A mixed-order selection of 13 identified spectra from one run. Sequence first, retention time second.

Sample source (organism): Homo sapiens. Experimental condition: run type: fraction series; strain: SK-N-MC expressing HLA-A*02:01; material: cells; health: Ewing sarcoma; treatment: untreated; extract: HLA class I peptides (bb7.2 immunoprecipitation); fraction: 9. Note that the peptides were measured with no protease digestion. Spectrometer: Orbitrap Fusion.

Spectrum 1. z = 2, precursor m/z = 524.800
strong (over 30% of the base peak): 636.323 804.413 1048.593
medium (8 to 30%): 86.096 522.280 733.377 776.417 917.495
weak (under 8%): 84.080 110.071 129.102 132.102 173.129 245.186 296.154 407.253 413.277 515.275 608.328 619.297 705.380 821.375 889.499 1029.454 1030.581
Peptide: RLHDNPALL 0.99
Fragment ions:
- y1 +L, 132.102
- y2 +L, 245.186
- y4 +PA, 413.277
- b3 +RLH, 407.253
- b4 +D, 522.280
- b5 +N, 636.323
- b6 +P, 733.377
- b7 +A, 804.413
- b8 +L, 917.495
- b5-NH3, 619.297
- a5, 608.328
- a6, 705.380
- a7, 776.417
- a8, 889.499
- p, 1048.593
- immonium L/I, 86.096
- immonium H, 110.071
Eluted at 43.9 min

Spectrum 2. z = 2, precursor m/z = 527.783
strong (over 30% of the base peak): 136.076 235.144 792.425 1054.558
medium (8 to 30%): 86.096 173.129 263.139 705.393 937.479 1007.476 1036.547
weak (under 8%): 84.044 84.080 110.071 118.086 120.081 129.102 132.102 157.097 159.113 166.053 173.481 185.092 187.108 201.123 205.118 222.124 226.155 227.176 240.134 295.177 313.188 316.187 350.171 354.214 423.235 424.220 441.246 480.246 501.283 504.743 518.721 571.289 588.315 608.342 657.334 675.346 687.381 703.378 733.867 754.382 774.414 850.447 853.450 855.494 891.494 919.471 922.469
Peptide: YVSPKQFSV 0.99
Fragment ions:
- y1 +V, 118.086
- y2 +S, 205.118
- y4 +QF, 480.246
- y5 +K, 608.342
- y6 +P, 705.393
- y7 +S, 792.425
- y8 +V, 891.494
- b2 +YV, 263.139
- b3 +S, 350.171
- b6 +PKQ, 703.378
- b7 +F, 850.447
- b8 +S, 937.479
- y2-H2O, 187.108
- y6-H2O, 687.381
- y7-H2O, 774.414
- b8-H2O, 919.471
- a2, 235.144
- p, 1054.558
- int SP-CO, 157.097
- int SP, 185.092
- int PK, 226.155
- int SPK-H2O, 295.177
- int SPK, 313.188
- int PKQ, 354.214
- int SPKQ, 441.246
- int PKQF, 501.283
- int PKQFS, 588.315
- immonium Q-NH3, 84.044
- immonium K-NH3, 84.080
- immonium F, 120.081
- immonium Y, 136.076
Eluted at 52.4 min

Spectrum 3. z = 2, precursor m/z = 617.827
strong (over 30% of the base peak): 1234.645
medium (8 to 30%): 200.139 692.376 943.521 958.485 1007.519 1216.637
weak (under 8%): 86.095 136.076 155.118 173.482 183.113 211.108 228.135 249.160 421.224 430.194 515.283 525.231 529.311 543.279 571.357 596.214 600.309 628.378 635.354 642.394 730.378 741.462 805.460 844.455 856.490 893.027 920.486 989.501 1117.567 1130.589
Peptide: NLSDIGTIM[+15.9949]RV 0.99
Fragment ions:
- y3 +M[+15.9949]RV, 421.224
- y5 +TI, 635.354
- y6 +G, 692.376
- y7 +I, 805.460
- y8 +D, 920.486
- y9 +S, 1007.519
- b2 +NL, 228.135
- b4 +SD, 430.194
- b5 +I, 543.279
- b10, 1117.567
- y5-CH4SO, 571.357
- y6-CH4SO, 628.378
- y7-CH4SO, 741.462
- y8-CH4SO, 856.490
- y9-CH4SO, 943.521
- y9-H2O, 989.501
- b2-NH3, 211.108
- a2, 200.139
- a5, 515.283
- p, 1234.645
- immonium L/I, 86.095
Eluted at 60.4 min

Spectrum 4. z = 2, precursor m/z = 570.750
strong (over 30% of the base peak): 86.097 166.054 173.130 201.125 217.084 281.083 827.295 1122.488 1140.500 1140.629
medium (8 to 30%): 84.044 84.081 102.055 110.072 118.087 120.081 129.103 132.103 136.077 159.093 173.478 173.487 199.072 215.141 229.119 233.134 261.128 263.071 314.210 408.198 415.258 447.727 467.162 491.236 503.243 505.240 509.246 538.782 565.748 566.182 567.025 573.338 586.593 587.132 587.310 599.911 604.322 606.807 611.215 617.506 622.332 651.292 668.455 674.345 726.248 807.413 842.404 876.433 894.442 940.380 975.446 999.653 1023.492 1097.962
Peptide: SLLTDGSWDM[+15.9949] 0.99
Fragment ions:
- y1 +M[+15.9949], 166.054
- y2 +D, 281.083
- y3 +W, 467.162
- y5 +GS, 611.215
- y6 +D, 726.248
- y7 +T, 827.295
- y8 +L, 940.380
- b2 +SL, 201.125
- b3 +L, 314.210
- b4 +T, 415.258
- b6 +DG, 587.310
- b7 +S, 674.345
- b9 +WD, 975.446
- y1-CH4SO, 102.055
- y2-CH4SO, 217.084
- y2-H2O, 263.071
- b8-H2O, 842.404
- a2, 173.130
- p, 1140.500
- int LT, 215.141
- immonium L/I, 86.097
- immonium W, 159.093
Eluted at 83.1 min

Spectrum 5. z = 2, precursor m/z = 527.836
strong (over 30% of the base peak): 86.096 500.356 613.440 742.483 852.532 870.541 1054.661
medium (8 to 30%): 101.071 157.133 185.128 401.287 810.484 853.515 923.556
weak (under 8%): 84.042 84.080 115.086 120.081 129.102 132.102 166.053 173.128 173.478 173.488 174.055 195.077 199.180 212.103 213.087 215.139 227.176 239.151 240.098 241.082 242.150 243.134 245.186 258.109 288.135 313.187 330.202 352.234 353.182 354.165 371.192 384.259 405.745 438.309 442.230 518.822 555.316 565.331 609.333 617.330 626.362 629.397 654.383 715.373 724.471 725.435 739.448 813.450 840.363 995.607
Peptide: ALQEIVRLL 0.99
Fragment ions:
- y1 +L, 132.102
- y2 +L, 245.186
- y3 +R, 401.287
- y4 +V, 500.356
- y5 +I, 613.440
- y6 +E, 742.483
- y7 +Q, 870.541
- b2 +AL, 185.128
- b3 +Q, 313.187
- b4 +E, 442.230
- b5 +I, 555.316
- b6 +V, 654.383
- b7 +R, 810.484
- b7++, 405.745
- y2-H2O, 227.176
- y3-NH3, 384.259
- y6-H2O, 724.471
- y7-H2O, 852.532
- y7-NH3, 853.515
- a2, 157.133
- p, 1054.661
- int EI-CO, 215.139
- int QE-H2O, 240.098
- int LQ, 242.150
- int EI, 243.134
- int QE, 258.109
- int LQE-H2O, 353.182
- int LQE, 371.192
- immonium L/I, 86.096
- immonium Q, 101.071
Eluted at 87.9 min

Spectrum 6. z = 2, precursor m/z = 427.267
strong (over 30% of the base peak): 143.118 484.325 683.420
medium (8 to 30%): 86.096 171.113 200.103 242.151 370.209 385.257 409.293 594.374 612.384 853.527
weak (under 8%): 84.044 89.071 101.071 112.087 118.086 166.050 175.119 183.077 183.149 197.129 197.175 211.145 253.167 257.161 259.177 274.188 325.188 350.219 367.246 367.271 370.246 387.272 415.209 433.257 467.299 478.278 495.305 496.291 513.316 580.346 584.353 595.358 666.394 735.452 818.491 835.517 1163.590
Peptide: GLAQPLRV 0.99
Fragment ions:
- y1 +V, 118.086
- y2 +R, 274.188
- y3 +L, 387.272
- y4 +P, 484.325
- y5 +Q, 612.384
- y6 +A, 683.420
- b2 +GL, 171.113
- b3 +A, 242.151
- b4 +Q, 370.209
- b6 +PL, 580.346
- y2-NH3, 257.161
- y3-NH3, 370.246
- y4-NH3, 467.299
- y5-NH3, 595.358
- y6-NH3, 666.394
- a2, 143.118
- p, 853.527
- int PL-CO, 183.149
- int AQ, 200.103
- int PL, 211.145
- int PLR, 367.246
- int QPLR, 495.305
- immonium Q-NH3, 84.044
- immonium L/I, 86.096
- immonium Q, 101.071
- immonium R-NH3, 112.087
Eluted at 50.6 min

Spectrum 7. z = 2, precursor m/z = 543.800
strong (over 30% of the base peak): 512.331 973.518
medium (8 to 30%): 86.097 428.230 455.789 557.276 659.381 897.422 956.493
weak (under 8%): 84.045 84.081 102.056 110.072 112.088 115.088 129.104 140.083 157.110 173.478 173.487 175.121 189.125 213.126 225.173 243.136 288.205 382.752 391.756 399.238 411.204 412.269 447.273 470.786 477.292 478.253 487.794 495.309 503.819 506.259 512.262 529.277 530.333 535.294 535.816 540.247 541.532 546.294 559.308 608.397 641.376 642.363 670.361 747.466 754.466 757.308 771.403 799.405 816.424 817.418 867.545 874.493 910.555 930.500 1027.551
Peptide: RGVDELERL 0.99
Fragment ions:
- y2 +RL, 288.205
- y4 +LE, 530.333
- y5 +E, 659.381
- y8 +GVD, 930.500
- b4, 428.230
- b5 +E, 557.276
- b6 +L, 670.361
- b7 +E, 799.405
- b8++ +R, 478.253
- y3-H2O, 399.238
- y4-H2O, 512.331
- y5-H2O, 641.376
- b4-NH3, 411.204
- b5-NH3, 540.247
- a5, 529.277
- a6, 642.363
- p-NH3++, 535.294
- immonium E-H2O, 84.045
- immonium L/I, 86.097
- immonium E, 102.056
- immonium R-NH3, 112.088
Eluted at 48.5 min

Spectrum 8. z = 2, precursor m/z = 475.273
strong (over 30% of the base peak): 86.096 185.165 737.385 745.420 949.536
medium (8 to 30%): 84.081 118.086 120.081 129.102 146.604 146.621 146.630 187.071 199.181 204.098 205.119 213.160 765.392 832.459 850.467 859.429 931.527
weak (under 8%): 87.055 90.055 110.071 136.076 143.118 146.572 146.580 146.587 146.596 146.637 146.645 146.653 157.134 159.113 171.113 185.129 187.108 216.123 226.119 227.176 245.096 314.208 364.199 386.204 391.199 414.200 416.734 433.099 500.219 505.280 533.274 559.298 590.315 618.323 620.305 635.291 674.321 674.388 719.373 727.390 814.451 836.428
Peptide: VLFKDAASV 0.99
Fragment ions:
- y1 +V, 118.086
- y2 +S, 205.119
- y6, 590.315
- y7 +F, 737.385
- y8 +L, 850.467
- b2 +VL, 213.160
- b6, 674.388
- b7 +A, 745.420
- b8 +S, 832.459
- b8++, 416.734
- y2-H2O, 187.108
- y7-H2O, 719.373
- b8-H2O, 814.451
- a2, 185.165
- p, 949.536
- int DA, 187.071
- int KDAA, 386.204
- int FKD, 391.199
- immonium K-NH3, 84.081
- immonium L/I, 86.096
- immonium F, 120.081
Eluted at 53.9 min

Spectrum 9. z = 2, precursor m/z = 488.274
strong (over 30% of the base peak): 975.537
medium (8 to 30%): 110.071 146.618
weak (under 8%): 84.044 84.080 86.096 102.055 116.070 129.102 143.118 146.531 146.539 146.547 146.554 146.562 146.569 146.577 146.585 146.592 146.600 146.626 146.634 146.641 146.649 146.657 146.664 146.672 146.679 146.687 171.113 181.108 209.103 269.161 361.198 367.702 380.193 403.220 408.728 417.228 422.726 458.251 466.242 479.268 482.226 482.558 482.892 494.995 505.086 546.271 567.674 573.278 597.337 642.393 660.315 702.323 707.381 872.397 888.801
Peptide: GLAHSLQHL 0.99
Fragment ions:
- y2 +HL, 269.161
- y5 +SLQ, 597.337
- y6++ +H, 367.702
- y7++ +A, 403.220
- b2 +GL, 171.113
- b5 +AHS, 466.242
- b7 +LQ, 707.381
- b8++ +H, 422.726
- y3-NH3, 380.193
- b4-H2O, 361.198
- a2, 143.118
- p-H2O++, 479.268
- p, 975.537
- immonium Q-NH3, 84.044
- immonium L/I, 86.096
- immonium H, 110.071
Probably co-isolated: RLM[+15.9949]ENTEDWRP, 3+, precursor 488.23. Ions: y1 116.070, b3 417.228, y3 458.251, b4 546.271, y4 573.278, b5 660.315, y5 702.323
Eluted at 41.9 min

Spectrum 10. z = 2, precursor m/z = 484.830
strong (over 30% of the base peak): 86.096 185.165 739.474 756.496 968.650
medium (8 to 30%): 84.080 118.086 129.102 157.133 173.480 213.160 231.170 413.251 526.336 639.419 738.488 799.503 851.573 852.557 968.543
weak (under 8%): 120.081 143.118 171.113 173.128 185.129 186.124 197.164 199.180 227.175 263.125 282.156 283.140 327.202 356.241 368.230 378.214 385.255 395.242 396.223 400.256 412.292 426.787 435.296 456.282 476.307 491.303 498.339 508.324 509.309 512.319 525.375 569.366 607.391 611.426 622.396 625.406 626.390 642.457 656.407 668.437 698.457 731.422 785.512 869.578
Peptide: VLNGKLLLV 0.99
Fragment ions:
- y1 +V, 118.086
- y2 +L, 231.170
- y6, 642.457
- y7 +N, 756.496
- y8 +L, 869.578
- y8++, 435.296
- b2 +VL, 213.160
- b3 +N, 327.202
- b5 +GK, 512.319
- b6 +L, 625.406
- b7 +L, 738.488
- b8 +L, 851.573
- y7-NH3, 739.474
- y8-NH3, 852.557
- y8-NH3++, 426.787
- b6-H2O, 607.391
- a2, 185.165
- p, 968.650
- int GK, 186.124
- int LL-CO, 199.180
- int LL, 227.175
- int GKLL, 412.292
- int LNGK, 413.251
- immonium K-NH3, 84.080
- immonium L/I, 86.096
Eluted at 75.3 min

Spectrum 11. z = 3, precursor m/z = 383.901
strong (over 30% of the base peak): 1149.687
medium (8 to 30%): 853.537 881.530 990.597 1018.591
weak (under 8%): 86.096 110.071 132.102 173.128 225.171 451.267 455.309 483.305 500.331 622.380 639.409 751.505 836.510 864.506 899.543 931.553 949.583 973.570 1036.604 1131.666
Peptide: RINVRIEHI 0.99
Fragment ions:
- y1 +I, 132.102
- b4, 483.305
- b5 +R, 639.409
- b7 +IE, 881.530
- b8 +H, 1018.591
- b5-NH3, 622.380
- b7-NH3, 864.506
- a4, 455.309
- a7, 853.537
- a8, 990.597
- p, 1149.687
- immonium L/I, 86.096
- immonium H, 110.071
Eluted at 42.3 min

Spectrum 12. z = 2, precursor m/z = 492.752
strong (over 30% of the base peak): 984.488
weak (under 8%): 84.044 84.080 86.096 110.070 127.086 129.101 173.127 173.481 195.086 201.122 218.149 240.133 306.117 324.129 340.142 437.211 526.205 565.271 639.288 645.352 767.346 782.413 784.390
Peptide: AMHGELQKA 0.99
Fragment ions:
- y2 +KA, 218.149
- y6, 645.352
- y7 +H, 782.413
- b3 +AMH, 340.142
- b5 +GE, 526.205
- b6 +L, 639.288
- b7 +Q, 767.346
- y2-NH3, 201.122
- p, 984.488
- immonium E-H2O, 84.044
- immonium K-NH3, 84.080
- immonium L/I, 86.096
- immonium H, 110.070
Eluted at 21.7 min

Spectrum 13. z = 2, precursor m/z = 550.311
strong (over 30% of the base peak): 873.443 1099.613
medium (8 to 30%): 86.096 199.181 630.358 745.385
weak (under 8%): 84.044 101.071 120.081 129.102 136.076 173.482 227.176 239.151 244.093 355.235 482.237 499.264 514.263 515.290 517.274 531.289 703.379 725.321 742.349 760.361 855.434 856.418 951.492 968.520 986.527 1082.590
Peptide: LLQDVRQDL 0.99
Fragment ions:
- y4, 531.289
- y5 +V, 630.358
- y6 +D, 745.385
- y7 +Q, 873.443
- y8 +L, 986.527
- b2 +LL, 227.176
- b3 +Q, 355.235
- b8, 968.520
- y4-NH3, 514.263
- y7-H2O, 855.434
- y7-NH3, 856.418
- b8-NH3, 951.492
- a2, 199.181
- p, 1099.613
- int QD, 244.093
- int QDVR, 499.264
- immonium Q-NH3, 84.044
- immonium L/I, 86.096
- immonium Q, 101.071
Eluted at 58.2 min